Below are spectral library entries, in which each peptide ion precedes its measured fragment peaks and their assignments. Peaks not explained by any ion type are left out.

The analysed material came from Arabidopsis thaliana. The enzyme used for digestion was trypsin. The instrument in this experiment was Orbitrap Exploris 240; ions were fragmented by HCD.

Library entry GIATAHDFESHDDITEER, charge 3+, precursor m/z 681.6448
1. 110.072 0.43 Imm-H
2. 120.081 0.11 Imm-F
3. 143.118 1.00 a(2)
4. 145.098 0.05 int. AT-CO
5. 155.082 0.03 int. AT-H2O
6. 171.113 0.31 b(2)
7. 173.093 0.06 int. AT
8. 175.119 0.21 y(1)
9. 209.105 0.07 int. AH
10. 225.100 0.03 int. SH
11. 242.151 0.12 b(3)
12. 253.094 0.09 int. HD
13. 304.162 0.18 y(2)
14. 310.153 0.03 int. TAH
15. 324.131 0.04 int. AHD
16. 325.188 0.04 b(4)-H2O
17. 343.199 0.04 b(4)
18. 433.209 0.03 y(3)
19. 507.727 0.11 y(8) 2+
20. 534.251 0.13 y(4)
21. 601.263 0.10 y(15) 3+
22. 624.941 0.15 y(16) 3+
23. 647.338 0.15 y(5)
24. 666.317 0.04 b(7)
25. 675.638 0.04 parent-H2O 3+
26. 689.307 0.04 y(11) 2+
27. 698.791 0.07 b(13) 2+
28. 746.815 0.14 y(12) 2+
29. 762.368 0.20 y(6)
30. 806.344 0.04 y(13)-H2O 2+
31. 815.347 0.30 y(13) 2+
32. 850.865 0.15 y(14) 2+
33. 877.393 0.30 y(7)
34. 901.391 0.15 y(15) 2+
35. 927.901 0.07 y(16)-H2O 2+
36. 936.906 0.31 y(16) 2+
37. 942.435 0.05 b(9)
38. 1014.450 0.06 y(8)
39. 1029.461 0.05 b(10)
40. 1101.483 0.12 y(9)
41. 1230.529 0.06 y(10)
42. 1377.602 0.08 y(11)
43. 1378.586 0.05 b(13)-H2O
44. 1492.626 0.06 y(12)
Certainty: 0.99

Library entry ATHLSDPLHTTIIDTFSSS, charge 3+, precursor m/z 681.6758
1. 110.072 0.14 Imm-H
2. 120.081 1.00 Imm-F
3. 175.072 0.10 y(2)-H2O
4. 193.082 0.10 y(2)
5. 280.113 0.17 y(3)
6. 310.152 0.05 b(3)
7. 423.238 0.03 b(4)
8. 578.796 0.04 b(11)-H2O 2+
9. 579.293 0.04 b(11)-H2O 2+ isotope
10. 587.798 0.05 b(11) 2+
11. 625.300 0.04 b(6)
12. 635.334 0.06 b(12)-H2O 2+
13. 644.338 0.04 b(12) 2+
14. 700.879 0.03 b(13) 2+
15. 758.401 0.07 b(14) 2+
16. 799.919 0.06 b(15)-H2O 2+
17. 1055.543 0.40 b(10)-H2O
Certainty: 0.99

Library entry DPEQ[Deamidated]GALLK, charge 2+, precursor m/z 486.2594
1. 129.103 0.52 y(1)-H2O
2. 130.087 0.32 y(1)-NH3
3. 147.113 0.66 y(1)
4. 185.093 1.00 a(2)
5. 195.077 0.19 b(2)-H2O
6. 199.108 0.12 int. PE-CO
7. 199.182 0.06 int. LL-CO
8. 213.088 0.39 b(2)
9. 227.104 0.14 int. PE
10. 227.177 0.05 int. LL
11. 242.151 0.14 int. GAL
12. 242.187 0.05 y(2)-H2O
13. 258.110 0.06 int. Q[Deamidated]GA
14. 260.198 0.31 y(2)
15. 324.118 0.06 b(3)-H2O
16. 342.131 0.17 b(3)
17. 356.146 0.03 int. PEQ[Deamidated]
18. 371.196 0.06 int. Q[Deamidated]GAL
19. 373.283 0.10 y(3)
20. 387.154 0.04 int. EQ[Deamidated]GA
21. 419.739 0.10 y(8)-H2O 2+
22. 428.744 0.56 y(8) 2+
23. 444.321 0.05 y(4)
24. 471.176 0.03 b(4)
25. 484.204 0.03 int. PEQ[Deamidated]GA
26. 501.340 0.35 y(5)
27. 597.287 0.07 int. PEQ[Deamidated]GAL
28. 599.233 0.09 b(6)
29. 630.384 0.45 y(6)
30. 712.324 0.07 b(7)
31. 741.417 0.22 y(7)-H2O
32. 759.429 0.59 y(7)
33. 856.477 0.04 y(8)
Certainty: 0.99